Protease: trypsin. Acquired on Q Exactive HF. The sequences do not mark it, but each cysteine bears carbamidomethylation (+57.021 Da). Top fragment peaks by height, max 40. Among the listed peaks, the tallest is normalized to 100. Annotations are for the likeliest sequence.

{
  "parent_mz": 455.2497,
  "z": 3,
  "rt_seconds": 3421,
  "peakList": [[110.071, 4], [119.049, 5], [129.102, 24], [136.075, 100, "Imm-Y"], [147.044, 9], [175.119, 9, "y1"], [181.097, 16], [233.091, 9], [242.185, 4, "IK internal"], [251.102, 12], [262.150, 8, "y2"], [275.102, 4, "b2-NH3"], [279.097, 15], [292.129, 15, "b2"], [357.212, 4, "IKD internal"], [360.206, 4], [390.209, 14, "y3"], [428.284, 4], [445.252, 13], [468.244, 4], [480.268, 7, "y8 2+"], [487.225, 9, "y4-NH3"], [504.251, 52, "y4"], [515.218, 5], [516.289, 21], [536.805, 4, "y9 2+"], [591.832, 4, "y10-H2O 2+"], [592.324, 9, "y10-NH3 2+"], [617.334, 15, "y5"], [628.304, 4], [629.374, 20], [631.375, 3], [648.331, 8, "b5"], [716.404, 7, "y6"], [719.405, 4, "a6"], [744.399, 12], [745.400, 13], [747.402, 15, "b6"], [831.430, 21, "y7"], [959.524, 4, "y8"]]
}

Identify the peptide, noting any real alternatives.
YQIKDVINQSR (very high)

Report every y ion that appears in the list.
y1, y2, y3, y4, y5, y6, y7, y8 and y9.